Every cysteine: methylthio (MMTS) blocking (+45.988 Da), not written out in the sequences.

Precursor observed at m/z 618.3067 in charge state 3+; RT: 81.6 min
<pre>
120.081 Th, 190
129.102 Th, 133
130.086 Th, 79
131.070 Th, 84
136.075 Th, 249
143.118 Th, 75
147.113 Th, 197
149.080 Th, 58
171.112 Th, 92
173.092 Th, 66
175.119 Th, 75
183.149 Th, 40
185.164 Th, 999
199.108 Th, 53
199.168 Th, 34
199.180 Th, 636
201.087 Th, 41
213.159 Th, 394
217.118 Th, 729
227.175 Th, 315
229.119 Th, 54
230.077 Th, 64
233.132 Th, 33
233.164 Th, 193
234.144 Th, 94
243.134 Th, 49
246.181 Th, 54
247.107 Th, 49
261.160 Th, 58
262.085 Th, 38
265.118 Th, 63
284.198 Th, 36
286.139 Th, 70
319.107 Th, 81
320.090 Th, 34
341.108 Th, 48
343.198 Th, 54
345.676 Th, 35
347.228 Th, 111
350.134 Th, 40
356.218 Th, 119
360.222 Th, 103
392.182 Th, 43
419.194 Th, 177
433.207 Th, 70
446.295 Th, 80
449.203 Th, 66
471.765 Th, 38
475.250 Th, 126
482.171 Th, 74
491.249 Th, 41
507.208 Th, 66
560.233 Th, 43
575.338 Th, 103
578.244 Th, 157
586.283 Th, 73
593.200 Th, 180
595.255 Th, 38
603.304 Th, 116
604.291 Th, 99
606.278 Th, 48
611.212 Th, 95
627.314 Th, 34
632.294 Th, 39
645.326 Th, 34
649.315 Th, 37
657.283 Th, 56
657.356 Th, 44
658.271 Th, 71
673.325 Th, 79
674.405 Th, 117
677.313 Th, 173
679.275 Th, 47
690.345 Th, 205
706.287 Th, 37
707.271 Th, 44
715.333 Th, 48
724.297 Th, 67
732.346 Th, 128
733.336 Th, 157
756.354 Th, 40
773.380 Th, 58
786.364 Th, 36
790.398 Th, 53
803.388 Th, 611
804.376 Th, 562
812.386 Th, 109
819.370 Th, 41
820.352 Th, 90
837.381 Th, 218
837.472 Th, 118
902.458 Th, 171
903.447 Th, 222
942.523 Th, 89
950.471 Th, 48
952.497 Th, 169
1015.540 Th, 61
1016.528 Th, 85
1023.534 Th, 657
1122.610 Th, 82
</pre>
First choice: LLEYGNM[Oxidation]LVAEQ[Deamidated]DNVK
Estimated confidence: 45%
Competing matches: LLEYGNM[Oxidation]LVAEQDNVK selected as M+1, 45%
Assignments, taking the likeliest candidate: y(1)-H2O = 129.10 | y(1)-NH3 = 130.09 | Imm-Y = 136.08 | y(1) = 147.11 | a(2) = 199.18 | b(2) = 227.18 | y(2) = 246.18 | internal LVA = 284.20 | internal GNM[Oxidation] = 319.11 | y(3)-NH3 = 343.20 | internal EYG = 350.13 | b(3) = 356.22 | y(3) = 360.22 | y(4) = 475.25 | internal YGNM[Oxidation] = 482.17 | y(5)-H2O = 586.28 | y(5) = 604.29 | b(6)-NH3 = 673.33 | b(6) = 690.35 | y(6)-H2O = 715.33 | y(6) = 733.34 | b(7)-CH4SO = 773.38 | y(7)-H2O = 786.36 | y(7) = 804.38 | b(7)-H2O = 819.37 | b(7)-NH3 = 820.35 | b(7) = 837.38 | y(8) = 903.45 | b(8) = 950.47 | y(9) = 1016.53

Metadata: The analysed material came from Marchantia polymorpha. The protease here was trypsin. Measured on Orbitrap Exploris 480 (HCD).